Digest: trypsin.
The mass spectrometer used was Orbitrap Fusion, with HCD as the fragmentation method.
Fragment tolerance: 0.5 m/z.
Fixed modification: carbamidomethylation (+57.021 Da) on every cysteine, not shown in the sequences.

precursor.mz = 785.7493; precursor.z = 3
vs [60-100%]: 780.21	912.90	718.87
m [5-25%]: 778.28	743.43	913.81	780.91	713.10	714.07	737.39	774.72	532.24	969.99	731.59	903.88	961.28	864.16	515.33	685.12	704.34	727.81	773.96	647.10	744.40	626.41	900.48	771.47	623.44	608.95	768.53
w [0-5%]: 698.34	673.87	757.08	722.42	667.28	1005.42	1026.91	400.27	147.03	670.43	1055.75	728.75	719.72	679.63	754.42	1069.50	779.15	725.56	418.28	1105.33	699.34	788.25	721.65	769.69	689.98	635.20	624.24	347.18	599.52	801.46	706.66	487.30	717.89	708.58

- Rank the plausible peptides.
  SDTNNPGDKTQTRAPSKPLTVK (firm)

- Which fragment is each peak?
  912.90 → y17++
718.87 → y20+++
778.28 → y14++
737.39 → b21+++
532.24 → b5
969.99 → y18++
864.16 → y16++
147.03 → y1
1055.75 → b20++
418.28 → b4
347.18 → y3
599.52 → y11++
801.46 → b8